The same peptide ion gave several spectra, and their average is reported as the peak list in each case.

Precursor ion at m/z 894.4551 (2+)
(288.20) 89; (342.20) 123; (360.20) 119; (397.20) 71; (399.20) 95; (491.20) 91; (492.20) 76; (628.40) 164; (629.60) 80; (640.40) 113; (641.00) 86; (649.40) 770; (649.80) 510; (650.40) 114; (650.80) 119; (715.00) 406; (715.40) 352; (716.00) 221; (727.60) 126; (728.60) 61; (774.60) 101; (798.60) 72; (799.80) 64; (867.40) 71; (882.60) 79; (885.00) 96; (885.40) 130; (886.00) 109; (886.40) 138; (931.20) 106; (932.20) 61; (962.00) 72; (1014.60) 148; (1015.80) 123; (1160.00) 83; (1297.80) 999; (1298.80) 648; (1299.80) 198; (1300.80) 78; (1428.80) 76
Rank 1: EMVMPGEDTAVNLILR, fairly high, 90%
Mods: none | Chemical formula: C76H130N20O25S2 | Calculated monoisotopic mass: 1786.8957 Da | Matched intensity: 63% | Bond coverage: 7 of 15 | Residues the ladder does not order: E1-V3, P5-E7, D8-T9, N12-I14, L15-R16
Annotated peaks:
m/z 288.20: y2+
m/z 342.20: b3-H2O+
m/z 360.20: b3+
m/z 491.20: b4+
m/z 628.40: y5+
m/z 629.60: y5+ isotope
m/z 640.40: y12-H2O++
m/z 649.40: y12++
m/z 715.00: y13++
m/z 727.60: y6+
m/z 728.60: y6+ isotope
m/z 774.60: b7+
m/z 798.60: y7+
m/z 882.60: y8-NH3+
m/z 885.40: precursor-H2O++
m/z 886.40: precursor-NH3++
m/z 1014.60: y9+
m/z 1297.80: y12+
m/z 1298.80: y12+ isotope
m/z 1428.80: y13+

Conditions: The sample derives from Danio rerio. Method used for fragmentation: CID. Expect fragment mass errors of up to 0.5 m/z.